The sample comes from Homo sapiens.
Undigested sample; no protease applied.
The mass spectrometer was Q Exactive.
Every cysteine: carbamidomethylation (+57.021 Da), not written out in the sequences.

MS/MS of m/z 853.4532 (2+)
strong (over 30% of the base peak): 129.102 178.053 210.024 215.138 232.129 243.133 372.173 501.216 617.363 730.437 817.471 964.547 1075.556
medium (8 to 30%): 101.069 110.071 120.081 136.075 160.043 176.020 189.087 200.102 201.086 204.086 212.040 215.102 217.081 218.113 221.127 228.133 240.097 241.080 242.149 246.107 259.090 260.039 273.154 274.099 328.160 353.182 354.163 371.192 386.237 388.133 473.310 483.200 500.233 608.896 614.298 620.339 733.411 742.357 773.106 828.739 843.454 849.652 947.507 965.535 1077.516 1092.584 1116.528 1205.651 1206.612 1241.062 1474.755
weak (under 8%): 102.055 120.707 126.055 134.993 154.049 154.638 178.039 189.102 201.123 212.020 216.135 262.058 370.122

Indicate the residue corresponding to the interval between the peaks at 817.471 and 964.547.
Gap: 147.076 | Match: phenylalanine (F) | Residue mass: 147.068

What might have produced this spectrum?
LEEELQFSLGSKINV
Confidence in the match: high

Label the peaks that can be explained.
232.13: y2 +NV; 473.31: y4 +KI; 617.36: y6 +GS; 730.44: y7 +L; 817.47: y8 +S; 964.55: y9 +F; 1092.58: y10 +Q; 243.13: b2 +LE; 372.17: b3 +E; 501.22: b4 +E; 614.30: b5 +L; 742.36: b6 +Q; 1474.76: b13; 215.10: y2-NH3; 947.51: y9-NH3; 1075.56: y10-NH3; 354.16: b3-H2O; 483.20: b4-H2O; 215.14: a2; 273.15: internal GSK; 353.18: internal ELQ-H2O; 370.12: internal EEE-H2O; 371.19: internal ELQ; 386.24: internal LGSK; 388.13: internal EEE; 500.23: internal EELQ; 101.07: immonium Q; 102.06: immonium E; 120.08: immonium F

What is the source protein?
Complement C4-A (C4A, P0C0L4), residues 1354 to 1368; the same sequence is also encoded elsewhere (other genes: 1).

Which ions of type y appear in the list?
y2, y4, y6, y7, y8, y9 and y10.